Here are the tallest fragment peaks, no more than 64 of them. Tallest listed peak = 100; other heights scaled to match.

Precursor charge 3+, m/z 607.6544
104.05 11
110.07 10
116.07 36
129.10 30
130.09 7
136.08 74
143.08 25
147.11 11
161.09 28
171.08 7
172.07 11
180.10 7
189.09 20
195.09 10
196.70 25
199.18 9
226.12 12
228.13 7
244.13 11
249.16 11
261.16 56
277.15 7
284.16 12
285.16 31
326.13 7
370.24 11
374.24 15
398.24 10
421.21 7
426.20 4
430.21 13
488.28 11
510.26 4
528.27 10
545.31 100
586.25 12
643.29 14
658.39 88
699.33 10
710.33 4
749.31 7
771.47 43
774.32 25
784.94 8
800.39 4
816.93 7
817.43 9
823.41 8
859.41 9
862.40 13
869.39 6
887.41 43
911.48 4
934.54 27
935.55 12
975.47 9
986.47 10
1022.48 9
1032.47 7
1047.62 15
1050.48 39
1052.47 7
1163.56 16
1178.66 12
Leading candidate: STLM[Oxidation]GHMLYLLGNINK - secure
PTMs: oxidation on M4; Monoisotopic mass: 1819.9325 Da; Mass error: +4.9 ppm; Protein: HBS1-like protein (HBS1L, Q9Y450); Protein's organism: Homo sapiens; Precursor neutral mass: 1819.941 Da; Residues the ladder does not order: S1-T2, L3-H6
Fragment matches:
| m/z | ion |
|---|---|
| 147.11 | y1 |
| 261.16 | y2 |
| 374.24 | y3 |
| 488.28 | y4 |
| 545.31 | y5 |
| 658.39 | y6 |
| 771.47 | y7 |
| 934.54 | y8 |
| 1047.62 | y9 |
| 1178.66 | y10 |
| 816.93 | y14(2+) |
| 189.09 | b2 |
| 643.29 | b6 |
| 774.32 | b7 |
| 887.41 | b8 |
| 1050.48 | b9 |
| 1163.56 | b10 |
| 129.10 | y1-H2O |
| 130.09 | y1-NH3 |
| 244.13 | y2-NH3 |
| 528.27 | y5-NH3 |
| 784.94 | y14-CH4SO(2+) |
| 171.08 | b2-H2O |
| 284.16 | b3-H2O |
| 710.33 | b7-CH4SO |
| 823.41 | b8-CH4SO |
| 986.47 | b9-CH4SO |
| 1032.47 | b9-H2O |
| 161.09 | a2 |
| 1022.48 | a9 |
| 172.07 | int. GN |
| 195.09 | int. GH |
| 228.13 | int. NI |
| 249.16 | int. LY-CO |
| 277.15 | int. LY |
| 285.16 | int. LGN |
| 326.13 | int. GHM |
| 398.24 | int. LLGN |
| 104.05 | M immonium |
| 110.07 | H immonium |
| 136.08 | Y immonium |
| 817.43 | y14(2+) 13C |

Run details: The sample originates from Homo sapiens. Recorded for this sample: strain: HEK293; material: cells; fraction: 14. The peptides result from digestion with trypsin. Fragmentation type: HCD.